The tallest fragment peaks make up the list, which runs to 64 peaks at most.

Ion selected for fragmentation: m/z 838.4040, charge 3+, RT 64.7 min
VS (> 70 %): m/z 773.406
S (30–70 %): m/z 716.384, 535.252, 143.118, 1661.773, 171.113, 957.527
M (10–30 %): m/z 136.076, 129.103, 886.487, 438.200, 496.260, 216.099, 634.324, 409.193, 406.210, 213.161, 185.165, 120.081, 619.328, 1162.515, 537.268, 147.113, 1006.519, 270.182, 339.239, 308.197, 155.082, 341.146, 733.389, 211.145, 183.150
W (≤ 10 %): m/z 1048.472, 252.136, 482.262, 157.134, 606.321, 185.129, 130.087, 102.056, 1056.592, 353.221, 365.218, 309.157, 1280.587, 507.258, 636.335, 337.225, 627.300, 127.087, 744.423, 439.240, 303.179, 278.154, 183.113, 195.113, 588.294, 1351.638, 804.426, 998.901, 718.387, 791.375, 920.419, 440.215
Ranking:
* EYC(+57.02)EQNPPPNEVVAIGPPIMMK [90%]
PTMs: carbamidomethylation on C3
Monoisotopic mass: 2512.1800 Da
Mass error: +4.0 ppm
Explained intensity: 56%
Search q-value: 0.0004
Annotation:
773.41 → y(7)
716.38 → y(6)
535.25 → internal PPPNE
957.53 → y(9)
136.08 → immonium Y
129.10 → y(1)-H2O
886.49 → y(8)
438.20 → internal PPNE
634.32 → internal PPPNEV
409.19 → y(3)
406.21 → internal NPPP
619.33 → y(5)
537.27 → internal PPNEV
147.11 → y(1)
270.18 → internal VVA
308.20 → internal PPI
341.15 → internal PNE
252.14 → internal GPP
130.09 → y(1)-NH3
102.06 → a(1)
1056.59 → y(10)
365.22 → internal IGPP
309.16 → internal NPP
636.34 → internal PPNEVV
439.24 → internal PPIM
278.15 → y(2)
440.22 → internal PNEV

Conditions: Conditions of this sample: material: cell pellet. The proteins were cleaved with trypsin. Data acquired on Q Exactive.